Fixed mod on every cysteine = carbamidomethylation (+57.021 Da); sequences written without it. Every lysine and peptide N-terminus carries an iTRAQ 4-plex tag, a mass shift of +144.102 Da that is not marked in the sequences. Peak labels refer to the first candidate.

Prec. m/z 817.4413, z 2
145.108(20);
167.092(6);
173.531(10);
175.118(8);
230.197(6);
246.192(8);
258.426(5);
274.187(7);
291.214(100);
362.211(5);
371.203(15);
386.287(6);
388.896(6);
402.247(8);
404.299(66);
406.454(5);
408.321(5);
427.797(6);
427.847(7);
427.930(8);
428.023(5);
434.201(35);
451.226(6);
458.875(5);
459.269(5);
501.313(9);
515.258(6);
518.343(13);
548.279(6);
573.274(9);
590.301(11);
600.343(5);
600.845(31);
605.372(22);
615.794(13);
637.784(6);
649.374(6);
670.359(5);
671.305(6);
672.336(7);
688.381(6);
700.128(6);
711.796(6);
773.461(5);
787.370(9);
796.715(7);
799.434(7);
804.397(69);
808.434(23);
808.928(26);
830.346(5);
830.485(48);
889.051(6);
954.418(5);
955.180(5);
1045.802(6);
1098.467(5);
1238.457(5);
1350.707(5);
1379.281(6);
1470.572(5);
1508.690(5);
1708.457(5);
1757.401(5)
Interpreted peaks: 145.108 = intact tag; 274.187 = y1-NH3+; 291.214 = y1+; 371.203 = int. DRV; 386.287 = y2-H2O+; 404.299 = y2+; 434.201 = b3+; 501.313 = y3-NH3+; 515.258 = b9++; 518.343 = y3+; 573.274 = b4-NH3+; 590.301 = b4+; 600.845 = y10++; 605.372 = y4+; 615.794 = b11++; 672.336 = b12++; 773.461 = y6+; 787.370 = b6-NH3+; 804.397 = b6+; 808.434 = parent-H2O++; 808.928 = parent-NH3++; 830.485 = y7+
Rank 1: SSDRVDGPASNLK
Probability correct: 0.99
Molecular formula: C62[13C]6H116N20[15N]2O24; Precursor error: +0.3 ppm; Share of listed intensity explained: 69%; Protein match: Collagen alpha-3(VI) chain (COL6A3, P12111); Order not shown by the fragments: S1-D3, V5-D6, P8-A9

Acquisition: The sample analysed here came from Homo sapiens. The sample: material: brain vessel tissue; groups in itraq mix: control and three intracranial aneurysm subgroups (pooled). Enzymatic digestion was performed using trypsin. MS instrument: LTQ Orbitrap | fragmentation: HCD.